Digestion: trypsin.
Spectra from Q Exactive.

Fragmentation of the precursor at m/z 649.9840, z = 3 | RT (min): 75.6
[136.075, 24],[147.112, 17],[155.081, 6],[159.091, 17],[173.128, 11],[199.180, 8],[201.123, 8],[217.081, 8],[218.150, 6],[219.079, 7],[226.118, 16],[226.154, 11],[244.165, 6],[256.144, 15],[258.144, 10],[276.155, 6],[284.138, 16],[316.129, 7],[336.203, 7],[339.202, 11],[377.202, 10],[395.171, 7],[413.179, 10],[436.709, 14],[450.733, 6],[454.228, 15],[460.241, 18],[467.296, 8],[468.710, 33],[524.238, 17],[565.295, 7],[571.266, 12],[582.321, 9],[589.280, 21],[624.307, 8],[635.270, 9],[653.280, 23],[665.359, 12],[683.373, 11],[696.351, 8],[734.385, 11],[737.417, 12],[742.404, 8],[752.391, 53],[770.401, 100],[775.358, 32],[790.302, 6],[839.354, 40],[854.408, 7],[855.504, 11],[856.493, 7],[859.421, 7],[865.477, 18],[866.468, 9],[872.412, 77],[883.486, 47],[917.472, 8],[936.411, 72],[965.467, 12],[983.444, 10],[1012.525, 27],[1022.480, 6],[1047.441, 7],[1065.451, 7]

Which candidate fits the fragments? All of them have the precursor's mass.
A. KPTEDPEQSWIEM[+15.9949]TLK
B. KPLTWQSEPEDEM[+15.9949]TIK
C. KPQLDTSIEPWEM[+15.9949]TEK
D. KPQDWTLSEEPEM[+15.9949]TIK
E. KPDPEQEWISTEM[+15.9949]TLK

Answer: C

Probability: 99%
Ions assigned: b7 at 770.401; y7-CH4SO at 872.412; y7 at 936.411; b7-H2O at 752.391; b8 at 883.486; y6 at 839.354; y7^2 at 468.710; y6-CH4SO at 775.358; b9 at 1012.525; y5 at 653.280; y5-CH4SO at 589.280; y4-CH4SO at 460.241; b8-H2O at 865.477; imm(W) at 159.091; y4 at 524.238; y1 at 147.112; PQ internal at 226.118; PW internal at 284.138; PW-CO internal at 256.144; PQLD internal at 454.228; y7-CH4SO^2 at 436.709; b6-H2O at 665.359; SI-CO internal at 173.128; PQL internal at 339.202; b6 at 683.373; b2 at 226.154; EPW internal at 413.179; y3 at 377.202; y2-H2O at 258.144; b5 at 582.321; b8-NH3 at 866.468; y5-H2O at 635.270; a7 at 742.404; DT internal at 217.081; b4 at 467.296; SI internal at 201.123; EPW-H2O internal at 395.171; y8-H2O at 1047.441; WE internal at 316.129; y8 at 1065.451; b5-NH3 at 565.295; b3-H2O at 336.203; PWEM[+15.9949]TE internal at 790.302; y2 at 276.155